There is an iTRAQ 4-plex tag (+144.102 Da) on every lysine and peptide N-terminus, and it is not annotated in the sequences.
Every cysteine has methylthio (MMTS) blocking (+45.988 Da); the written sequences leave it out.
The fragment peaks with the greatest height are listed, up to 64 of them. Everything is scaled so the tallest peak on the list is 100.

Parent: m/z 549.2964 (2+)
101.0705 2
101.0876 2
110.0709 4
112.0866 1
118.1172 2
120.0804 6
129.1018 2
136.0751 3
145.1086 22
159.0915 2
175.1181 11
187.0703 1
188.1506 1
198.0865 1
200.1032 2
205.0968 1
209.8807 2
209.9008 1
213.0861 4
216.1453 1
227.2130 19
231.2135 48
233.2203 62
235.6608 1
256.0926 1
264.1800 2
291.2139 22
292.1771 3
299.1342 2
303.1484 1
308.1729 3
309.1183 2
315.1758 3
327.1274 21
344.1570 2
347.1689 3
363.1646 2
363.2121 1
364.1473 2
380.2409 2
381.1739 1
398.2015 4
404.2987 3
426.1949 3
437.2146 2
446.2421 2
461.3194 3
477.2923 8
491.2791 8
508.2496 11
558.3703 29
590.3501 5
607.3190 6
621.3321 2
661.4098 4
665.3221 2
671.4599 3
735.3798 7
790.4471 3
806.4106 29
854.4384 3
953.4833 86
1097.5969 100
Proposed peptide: FAQVFGER (90%)
Modifications: only the fixed ones; Theoretical neutral mass: 1096.5787 Da; Mass error: -0.4 ppm; Explained intensity: 19%; Bond coverage: 5 of 7; Neutral mass: 1096.578 Da; Order not fixed by the main ion series: F5-E7
Identified fragments: 101.0705 [imm. Q] | 112.0866 [imm. R-NH3] | 120.0804 [imm. F] | 145.1086 [cleaved tag] | 175.1181 [y1+] | 264.1800 [a1+] | 292.1771 [b1+] | 344.1570 [y3-NH3+] | 363.2121 [b2+] | 491.2791 [b3+] | 508.2496 [y4+] | 590.3501 [b4+] | 607.3190 [y5+] | 735.3798 [y6+] | 806.4106 [y7+]

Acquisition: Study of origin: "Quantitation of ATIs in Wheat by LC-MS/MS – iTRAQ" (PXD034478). The study covers Triticum aestivum and Triticum turgidum subsp. durum. The sample: material: wholemeal flour (grain); extract: total extractable protein (50% 1-propanol, Tris-HCl, DTT), tryptic peptides; itraq mix: control cultivar (114, 116) and ATI-silenced line (115, 117). For digestion, trypsin was used. Tandem mass spectra were obtained on Q Exactive HF.